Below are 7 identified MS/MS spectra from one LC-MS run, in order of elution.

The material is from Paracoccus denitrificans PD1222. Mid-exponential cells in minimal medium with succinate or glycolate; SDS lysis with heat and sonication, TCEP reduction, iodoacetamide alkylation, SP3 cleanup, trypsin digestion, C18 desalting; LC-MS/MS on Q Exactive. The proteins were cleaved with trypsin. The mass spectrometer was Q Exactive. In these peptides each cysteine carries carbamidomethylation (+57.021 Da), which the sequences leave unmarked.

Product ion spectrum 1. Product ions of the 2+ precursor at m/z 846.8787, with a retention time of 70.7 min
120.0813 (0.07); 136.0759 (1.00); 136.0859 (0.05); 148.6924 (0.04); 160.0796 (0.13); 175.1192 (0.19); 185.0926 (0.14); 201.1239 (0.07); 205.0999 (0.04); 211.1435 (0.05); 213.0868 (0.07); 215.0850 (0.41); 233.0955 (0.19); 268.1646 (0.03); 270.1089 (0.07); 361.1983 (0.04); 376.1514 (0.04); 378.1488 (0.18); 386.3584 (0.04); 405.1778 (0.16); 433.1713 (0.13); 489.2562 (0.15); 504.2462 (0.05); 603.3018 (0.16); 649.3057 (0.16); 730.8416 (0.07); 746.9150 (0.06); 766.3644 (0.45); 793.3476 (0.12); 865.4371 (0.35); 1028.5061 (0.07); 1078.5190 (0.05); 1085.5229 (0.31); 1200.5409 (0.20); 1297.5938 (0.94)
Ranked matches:
- MTYPDGYVYNGAWR (confidence 99%)
Monoisotopic mass: 1691.7402 Da
Marked peaks:
120.0813 (0.07) [n/a]; 136.0759 (1.00) [imm(Y)]; 136.0859 (0.05) [n/a]; 148.6924 (0.04) [n/a]; 160.0796 (0.13) [n/a]; 175.1192 (0.19) [y1]; 185.0926 (0.14) [int(PD-28)]; 201.1239 (0.07) [n/a]; 205.0999 (0.04) [a2]; 211.1435 (0.05) [n/a]; 213.0868 (0.07) [int(PD)]; 215.0850 (0.41) [b2-18]; 233.0955 (0.19) [b2]; 268.1646 (0.03) [n/a]; 270.1089 (0.07) [int(PDG)]; 361.1983 (0.04) [y2]; 376.1514 (0.04) [int(YPD)]; 378.1488 (0.18) [b3-18]; 386.3584 (0.04) [n/a]; 405.1778 (0.16) [n/a]; 433.1713 (0.13) [int(YPDG)]; 489.2562 (0.15) [y4]; 504.2462 (0.05) [n/a]; 603.3018 (0.16) [y5]; 649.3057 (0.16) [y11(2+)]; 730.8416 (0.07) [y12(2+)]; 746.9150 (0.06) [n/a]; 766.3644 (0.45) [y6]; 793.3476 (0.12) [n/a]; 865.4371 (0.35) [y7]; 1028.5061 (0.07) [y8]; 1078.5190 (0.05) [n/a]; 1085.5229 (0.31) [y9]; 1200.5409 (0.20) [y10]; 1297.5938 (0.94) [y11]

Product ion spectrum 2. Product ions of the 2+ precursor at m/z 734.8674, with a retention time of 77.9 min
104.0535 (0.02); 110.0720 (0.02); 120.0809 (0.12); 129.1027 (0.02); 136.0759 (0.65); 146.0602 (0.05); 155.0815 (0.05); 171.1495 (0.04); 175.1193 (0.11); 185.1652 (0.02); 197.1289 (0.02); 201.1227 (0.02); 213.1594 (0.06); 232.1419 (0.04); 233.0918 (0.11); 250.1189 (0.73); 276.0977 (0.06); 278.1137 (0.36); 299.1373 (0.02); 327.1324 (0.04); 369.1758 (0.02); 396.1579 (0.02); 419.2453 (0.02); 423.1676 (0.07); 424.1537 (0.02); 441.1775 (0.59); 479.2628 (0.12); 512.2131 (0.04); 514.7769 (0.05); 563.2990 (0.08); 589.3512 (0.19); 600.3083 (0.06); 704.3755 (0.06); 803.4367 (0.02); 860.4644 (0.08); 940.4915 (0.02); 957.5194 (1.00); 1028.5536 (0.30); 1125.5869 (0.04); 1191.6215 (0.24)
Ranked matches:
- NYYAPGVDAVLMR (confidence 99%)
Monoisotopic mass: 1467.7180 Da
Marked peaks:
104.0535 (0.02) [imm(M)]; 110.0720 (0.02) [n/a]; 120.0809 (0.12) [n/a]; 129.1027 (0.02) [n/a]; 136.0759 (0.65) [imm(Y)]; 146.0602 (0.05) [n/a]; 155.0815 (0.05) [int(PG)]; 171.1495 (0.04) [n/a]; 175.1193 (0.11) [y1]; 185.1652 (0.02) [int(VL-28)]; 197.1289 (0.02) [n/a]; 201.1227 (0.02) [n/a]; 213.1594 (0.06) [int(VL)]; 232.1419 (0.04) [n/a]; 233.0918 (0.11) [n/a]; 250.1189 (0.73) [a2]; 276.0977 (0.06) [n/a]; 278.1137 (0.36) [b2]; 299.1373 (0.02) [int(YY-28)]; 327.1324 (0.04) [int(YY)]; 369.1758 (0.02) [int(PGVD)]; 396.1579 (0.02) [n/a]; 419.2453 (0.02) [y3]; 423.1676 (0.07) [b3-18]; 424.1537 (0.02) [b3-17]; 441.1775 (0.59) [b3]; 479.2628 (0.12) [y9(2+)]; 512.2131 (0.04) [b4]; 514.7769 (0.05) [y10(2+)]; 563.2990 (0.08) [n/a]; 589.3512 (0.19) [y5]; 600.3083 (0.06) [n/a]; 704.3755 (0.06) [y6]; 803.4367 (0.02) [y7]; 860.4644 (0.08) [y8]; 940.4915 (0.02) [y9-17]; 957.5194 (1.00) [y9]; 1028.5536 (0.30) [y10]; 1125.5869 (0.04) [n/a]; 1191.6215 (0.24) [y11]

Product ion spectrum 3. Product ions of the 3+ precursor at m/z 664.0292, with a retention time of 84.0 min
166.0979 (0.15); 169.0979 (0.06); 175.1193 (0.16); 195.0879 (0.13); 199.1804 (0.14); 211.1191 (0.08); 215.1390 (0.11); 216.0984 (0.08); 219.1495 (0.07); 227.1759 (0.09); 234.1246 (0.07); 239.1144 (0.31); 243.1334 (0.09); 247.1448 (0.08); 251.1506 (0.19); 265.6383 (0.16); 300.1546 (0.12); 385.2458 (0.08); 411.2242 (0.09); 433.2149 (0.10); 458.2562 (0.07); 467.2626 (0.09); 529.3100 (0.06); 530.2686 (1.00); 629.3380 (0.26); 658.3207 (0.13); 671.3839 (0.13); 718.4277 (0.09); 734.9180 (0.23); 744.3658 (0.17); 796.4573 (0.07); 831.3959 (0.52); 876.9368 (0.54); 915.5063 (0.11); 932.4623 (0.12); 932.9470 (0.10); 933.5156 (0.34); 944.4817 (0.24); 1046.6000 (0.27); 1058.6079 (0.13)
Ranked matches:
- IHPGITVSQIISDVPGSGGR (confidence 99%)
Monoisotopic mass: 1989.0643 Da
Marked peaks:
166.0979 (0.15) [n/a]; 169.0979 (0.06) [n/a]; 175.1193 (0.16) [y1]; 195.0879 (0.13) [n/a]; 199.1804 (0.14) [int(II-28)]; 211.1191 (0.08) [n/a]; 215.1390 (0.11) [int(IT)]; 216.0984 (0.08) [int(SQ)]; 219.1495 (0.07) [n/a]; 227.1759 (0.09) [int(II)]; 234.1246 (0.07) [n/a]; 239.1144 (0.31) [n/a]; 243.1334 (0.09) [n/a]; 247.1448 (0.08) [n/a]; 251.1506 (0.19) [b2]; 265.6383 (0.16) [y6(2+)]; 300.1546 (0.12) [n/a]; 385.2458 (0.08) [n/a]; 411.2242 (0.09) [n/a]; 433.2149 (0.10) [y5]; 458.2562 (0.07) [b9-18(2+)]; 467.2626 (0.09) [b9(2+)]; 529.3100 (0.06) [n/a]; 530.2686 (1.00) [y6]; 629.3380 (0.26) [y7]; 658.3207 (0.13) [n/a]; 671.3839 (0.13) [n/a]; 718.4277 (0.09) [b7]; 734.9180 (0.23) [n/a]; 744.3658 (0.17) [y8]; 796.4573 (0.07) [n/a]; 831.3959 (0.52) [y9]; 876.9368 (0.54) [n/a]; 915.5063 (0.11) [b9-18]; 932.4623 (0.12) [n/a]; 932.9470 (0.10) [n/a]; 933.5156 (0.34) [b9]; 944.4817 (0.24) [y10]; 1046.6000 (0.27) [b10]; 1058.6079 (0.13) [n/a]

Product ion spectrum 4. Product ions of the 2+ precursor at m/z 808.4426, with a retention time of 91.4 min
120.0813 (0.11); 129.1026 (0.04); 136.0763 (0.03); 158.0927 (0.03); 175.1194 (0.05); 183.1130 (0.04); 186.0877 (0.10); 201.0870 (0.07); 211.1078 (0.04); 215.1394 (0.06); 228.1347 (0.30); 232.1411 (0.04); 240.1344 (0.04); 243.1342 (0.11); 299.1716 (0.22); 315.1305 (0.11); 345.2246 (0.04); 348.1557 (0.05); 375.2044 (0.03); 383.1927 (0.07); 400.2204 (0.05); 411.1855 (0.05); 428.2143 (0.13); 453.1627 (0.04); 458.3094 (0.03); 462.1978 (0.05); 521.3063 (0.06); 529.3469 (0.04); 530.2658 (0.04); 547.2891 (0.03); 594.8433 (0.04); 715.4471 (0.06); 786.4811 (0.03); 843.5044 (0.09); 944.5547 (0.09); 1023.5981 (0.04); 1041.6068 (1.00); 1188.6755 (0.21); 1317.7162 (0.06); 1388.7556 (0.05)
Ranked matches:
- LNAEFPTGASVALLGR (confidence 99%)
Monoisotopic mass: 1614.8730 Da
Marked peaks:
120.0813 (0.11) [imm(F)]; 129.1026 (0.04) [n/a]; 136.0763 (0.03) [n/a]; 158.0927 (0.03) [y1-17]; 175.1194 (0.05) [y1]; 183.1130 (0.04) [n/a]; 186.0877 (0.10) [int(NA)]; 201.0870 (0.07) [int(AE)]; 211.1078 (0.04) [b2-17]; 215.1394 (0.06) [n/a]; 228.1347 (0.30) [b2]; 232.1411 (0.04) [y2]; 240.1344 (0.04) [n/a]; 243.1342 (0.11) [n/a]; 299.1716 (0.22) [b3]; 315.1305 (0.11) [int(NAE)]; 345.2246 (0.04) [y3]; 348.1557 (0.05) [int(AEF)]; 375.2044 (0.03) [n/a]; 383.1927 (0.07) [n/a]; 400.2204 (0.05) [a4]; 411.1855 (0.05) [b4-17]; 428.2143 (0.13) [b4]; 453.1627 (0.04) [n/a]; 458.3094 (0.03) [y4]; 462.1978 (0.05) [int(NAEF)]; 521.3063 (0.06) [y11(2+)]; 529.3469 (0.04) [y5]; 530.2658 (0.04) [n/a]; 547.2891 (0.03) [n/a]; 594.8433 (0.04) [y12(2+)]; 715.4471 (0.06) [y7]; 786.4811 (0.03) [y8]; 843.5044 (0.09) [y9]; 944.5547 (0.09) [y10]; 1023.5981 (0.04) [y11-18]; 1041.6068 (1.00) [y11]; 1188.6755 (0.21) [y12]; 1317.7162 (0.06) [y13]; 1388.7556 (0.05) [y14]

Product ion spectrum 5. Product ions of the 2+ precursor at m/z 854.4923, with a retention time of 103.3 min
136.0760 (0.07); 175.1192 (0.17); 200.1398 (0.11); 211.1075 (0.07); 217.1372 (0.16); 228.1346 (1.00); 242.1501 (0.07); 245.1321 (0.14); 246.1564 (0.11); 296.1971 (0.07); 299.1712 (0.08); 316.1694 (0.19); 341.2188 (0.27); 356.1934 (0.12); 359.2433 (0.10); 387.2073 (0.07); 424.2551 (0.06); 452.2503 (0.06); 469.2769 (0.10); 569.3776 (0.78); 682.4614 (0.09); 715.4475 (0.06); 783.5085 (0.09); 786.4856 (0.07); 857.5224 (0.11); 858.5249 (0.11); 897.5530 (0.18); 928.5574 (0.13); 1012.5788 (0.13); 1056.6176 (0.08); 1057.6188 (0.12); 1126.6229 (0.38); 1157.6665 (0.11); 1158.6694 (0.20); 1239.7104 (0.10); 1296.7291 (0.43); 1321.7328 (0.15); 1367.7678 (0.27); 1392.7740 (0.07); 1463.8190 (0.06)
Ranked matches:
- INIAGLNDNTIPILAR (confidence 99%)
Monoisotopic mass: 1706.9679 Da
Marked peaks:
136.0760 (0.07) [n/a]; 175.1192 (0.17) [y1]; 200.1398 (0.11) [a2]; 211.1075 (0.07) [b2-17]; 217.1372 (0.16) [n/a]; 228.1346 (1.00) [b2]; 242.1501 (0.07) [int(IAG)]; 245.1321 (0.14) [n/a]; 246.1564 (0.11) [y2]; 296.1971 (0.07) [n/a]; 299.1712 (0.08) [int(NIA)]; 316.1694 (0.19) [n/a]; 341.2188 (0.27) [b3]; 356.1934 (0.12) [int(NIAG)]; 359.2433 (0.10) [y3]; 387.2073 (0.07) [n/a]; 424.2551 (0.06) [n/a]; 452.2503 (0.06) [b5-17]; 469.2769 (0.10) [b5]; 569.3776 (0.78) [y5]; 682.4614 (0.09) [y6]; 715.4475 (0.06) [n/a]; 783.5085 (0.09) [y7]; 786.4856 (0.07) [n/a]; 857.5224 (0.11) [n/a]; 858.5249 (0.11) [n/a]; 897.5530 (0.18) [y8]; 928.5574 (0.13) [n/a]; 1012.5788 (0.13) [y9]; 1056.6176 (0.08) [n/a]; 1057.6188 (0.12) [n/a]; 1126.6229 (0.38) [y10]; 1157.6665 (0.11) [n/a]; 1158.6694 (0.20) [n/a]; 1239.7104 (0.10) [y11]; 1296.7291 (0.43) [y12]; 1321.7328 (0.15) [n/a]; 1367.7678 (0.27) [y13]; 1392.7740 (0.07) [n/a]; 1463.8190 (0.06) [y14-17]
Likely also present: MLAAYTQAAASLNLLR (2+, m/z 853.97): b2 245.1321, b3 316.1694, b4 387.2073, y6 715.4475, y7 786.4856, y8 857.5224, y9 928.5574, y10 1056.6176, y11 1157.6665

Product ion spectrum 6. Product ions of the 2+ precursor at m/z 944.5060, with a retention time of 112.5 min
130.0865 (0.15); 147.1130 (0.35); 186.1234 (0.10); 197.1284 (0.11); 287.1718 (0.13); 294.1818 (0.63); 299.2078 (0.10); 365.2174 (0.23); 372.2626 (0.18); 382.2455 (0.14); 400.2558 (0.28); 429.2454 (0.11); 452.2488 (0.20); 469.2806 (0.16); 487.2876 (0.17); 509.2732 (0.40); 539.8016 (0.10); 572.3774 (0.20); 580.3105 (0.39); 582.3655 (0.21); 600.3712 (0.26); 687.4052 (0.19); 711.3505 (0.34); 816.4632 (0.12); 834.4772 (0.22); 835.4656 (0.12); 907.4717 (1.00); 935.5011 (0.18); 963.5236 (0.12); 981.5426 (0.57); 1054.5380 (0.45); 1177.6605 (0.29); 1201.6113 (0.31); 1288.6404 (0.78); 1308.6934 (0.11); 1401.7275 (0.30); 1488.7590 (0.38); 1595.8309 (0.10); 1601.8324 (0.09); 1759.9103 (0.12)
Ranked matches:
- KGTLSLSFFPVMAGSAFK (confidence 99%)
Monoisotopic mass: 1886.9964 Da
Marked peaks:
130.0865 (0.15) [y1-17]; 147.1130 (0.35) [y1]; 186.1234 (0.10) [b2]; 197.1284 (0.11) [int(PV)]; 287.1718 (0.13) [b3]; 294.1818 (0.63) [y2]; 299.2078 (0.10) [n/a]; 365.2174 (0.23) [y3]; 372.2626 (0.18) [a4]; 382.2455 (0.14) [b4-18]; 400.2558 (0.28) [b4]; 429.2454 (0.11) [n/a]; 452.2488 (0.20) [y4]; 469.2806 (0.16) [b5-18]; 487.2876 (0.17) [b5]; 509.2732 (0.40) [y5]; 539.8016 (0.10) [b10(2+)]; 572.3774 (0.20) [a6]; 580.3105 (0.39) [y6]; 582.3655 (0.21) [b6-18]; 600.3712 (0.26) [b6]; 687.4052 (0.19) [b7]; 711.3505 (0.34) [y7]; 816.4632 (0.12) [b8-18]; 834.4772 (0.22) [b8]; 835.4656 (0.12) [n/a]; 907.4717 (1.00) [y9]; 935.5011 (0.18) [p-18(2+)]; 963.5236 (0.12) [b9-18]; 981.5426 (0.57) [b9]; 1054.5380 (0.45) [y10]; 1177.6605 (0.29) [b11]; 1201.6113 (0.31) [y11]; 1288.6404 (0.78) [y12]; 1308.6934 (0.11) [b12]; 1401.7275 (0.30) [y13]; 1488.7590 (0.38) [y14]; 1595.8309 (0.10) [n/a]; 1601.8324 (0.09) [y15]; 1759.9103 (0.12) [y17]

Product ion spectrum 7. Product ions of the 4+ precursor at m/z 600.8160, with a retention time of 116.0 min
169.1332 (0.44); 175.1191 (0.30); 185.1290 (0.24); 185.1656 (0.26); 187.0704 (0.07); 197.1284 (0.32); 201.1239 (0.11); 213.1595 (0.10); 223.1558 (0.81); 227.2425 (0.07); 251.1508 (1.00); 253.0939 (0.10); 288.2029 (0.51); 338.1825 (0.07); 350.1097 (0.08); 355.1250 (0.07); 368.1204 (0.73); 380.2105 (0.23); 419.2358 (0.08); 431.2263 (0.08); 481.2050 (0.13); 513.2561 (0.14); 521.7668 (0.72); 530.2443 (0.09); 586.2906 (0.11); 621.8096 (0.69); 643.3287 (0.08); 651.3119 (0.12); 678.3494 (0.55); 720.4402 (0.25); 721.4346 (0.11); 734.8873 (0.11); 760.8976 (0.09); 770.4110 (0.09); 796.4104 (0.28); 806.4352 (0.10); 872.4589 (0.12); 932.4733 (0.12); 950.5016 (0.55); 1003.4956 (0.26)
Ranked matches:
- LADTELFAALLAEPADDRAELR (confidence 99%)
Monoisotopic mass: 2399.2333 Da
Marked peaks:
169.1332 (0.44) [n/a]; 175.1191 (0.30) [y1]; 185.1290 (0.24) [b2]; 185.1656 (0.26) [n/a]; 187.0704 (0.07) [n/a]; 197.1284 (0.32) [n/a]; 201.1239 (0.11) [n/a]; 213.1595 (0.10) [n/a]; 223.1558 (0.81) [n/a]; 227.2425 (0.07) [n/a]; 251.1508 (1.00) [n/a]; 253.0939 (0.10) [n/a]; 288.2029 (0.51) [y2]; 338.1825 (0.07) [n/a]; 350.1097 (0.08) [n/a]; 355.1250 (0.07) [n/a]; 368.1204 (0.73) [n/a]; 380.2105 (0.23) [y6(2+)]; 419.2358 (0.08) [n/a]; 431.2263 (0.08) [n/a]; 481.2050 (0.13) [n/a]; 513.2561 (0.14) [y9-17(2+)]; 521.7668 (0.72) [y9(2+)]; 530.2443 (0.09) [b5]; 586.2906 (0.11) [y10(2+)]; 621.8096 (0.69) [y11(2+)]; 643.3287 (0.08) [b6]; 651.3119 (0.12) [n/a]; 678.3494 (0.55) [y12(2+)]; 720.4402 (0.25) [n/a]; 721.4346 (0.11) [n/a]; 734.8873 (0.11) [y13(2+)]; 760.8976 (0.09) [n/a]; 770.4110 (0.09) [y14(2+)]; 796.4104 (0.28) [n/a]; 806.4352 (0.10) [n/a]; 872.4589 (0.12) [n/a]; 932.4733 (0.12) [b9]; 950.5016 (0.55) [n/a]; 1003.4956 (0.26) [n/a]